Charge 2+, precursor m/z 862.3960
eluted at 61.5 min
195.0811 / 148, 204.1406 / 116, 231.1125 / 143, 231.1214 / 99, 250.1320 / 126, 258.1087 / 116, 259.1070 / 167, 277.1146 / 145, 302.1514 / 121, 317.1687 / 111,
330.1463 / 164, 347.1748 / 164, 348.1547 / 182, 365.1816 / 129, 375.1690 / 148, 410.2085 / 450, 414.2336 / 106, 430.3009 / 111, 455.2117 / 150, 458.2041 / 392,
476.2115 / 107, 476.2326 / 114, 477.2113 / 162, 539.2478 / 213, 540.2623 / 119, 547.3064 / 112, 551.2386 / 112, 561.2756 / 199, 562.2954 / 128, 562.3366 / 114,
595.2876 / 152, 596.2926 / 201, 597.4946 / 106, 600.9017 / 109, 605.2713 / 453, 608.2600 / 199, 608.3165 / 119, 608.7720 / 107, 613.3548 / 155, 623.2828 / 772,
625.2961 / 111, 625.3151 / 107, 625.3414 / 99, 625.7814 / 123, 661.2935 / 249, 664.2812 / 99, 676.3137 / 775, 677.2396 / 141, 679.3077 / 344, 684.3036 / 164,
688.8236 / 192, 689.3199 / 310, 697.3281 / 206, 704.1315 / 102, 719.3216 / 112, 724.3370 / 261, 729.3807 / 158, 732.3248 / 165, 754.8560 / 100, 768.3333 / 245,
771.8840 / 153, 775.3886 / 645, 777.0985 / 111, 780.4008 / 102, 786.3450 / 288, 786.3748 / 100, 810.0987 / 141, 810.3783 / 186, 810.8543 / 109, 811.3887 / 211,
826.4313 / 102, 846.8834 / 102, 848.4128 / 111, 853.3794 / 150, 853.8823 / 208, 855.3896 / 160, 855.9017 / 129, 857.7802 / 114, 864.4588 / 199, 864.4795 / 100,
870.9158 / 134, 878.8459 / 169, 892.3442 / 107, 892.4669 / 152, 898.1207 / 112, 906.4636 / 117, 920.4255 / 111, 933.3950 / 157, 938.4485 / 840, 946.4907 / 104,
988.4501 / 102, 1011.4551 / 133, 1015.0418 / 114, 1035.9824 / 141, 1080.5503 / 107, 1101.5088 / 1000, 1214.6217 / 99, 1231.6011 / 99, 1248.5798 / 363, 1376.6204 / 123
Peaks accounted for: [(676.3137, "y_6+"), (775.3886, "y_7+"), (938.4485, "y_8+"), (1101.5088, "y_9+"), (1248.5798, "y_10+"), (1376.6204, "y_11+"), (688.8236, "y_11++"), (724.3370, "y_12++"), (277.1146, "b_2+"), (348.1547, "b_3+"), (476.2115, "b_4+"), (623.2828, "b_5+"), (786.3450, "b_6+"), (414.2336, "y_4-H2O+"), (920.4255, "y_8-H2O+"), (259.1070, "b_2-H2O+"), (330.1463, "b_3-H2O+"), (458.2041, "b_4-H2O+"), (605.2713, "b_5-H2O+"), (768.3333, "b_6-H2O+"), (595.2876, "a_5+"), (853.3794, "prec-H2O++"), (853.8823, "prec-NH3++"), (689.3199, "y_11++ 13C")]
Best match: EFAQFYYVDELDGK
Probability correct: 99%
PTMs: none | Formula: C81H110N16O26 | Precursor error: -0.2 ppm | Intensity explained: 43% | Bond coverage: 7 of 13 | Order not fixed by the main ion series: E1-F2, D9-K14

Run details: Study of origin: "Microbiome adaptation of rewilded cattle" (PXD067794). The sample material stems from Bos taurus. Conditions of this sample: material: feces; setting: rewilded free-ranging herd, forest and coastal foraging; extract: microbial cell protein, in-gel tryptic digest. The proteins underwent trypsin digestion. Run on timsTOF Pro.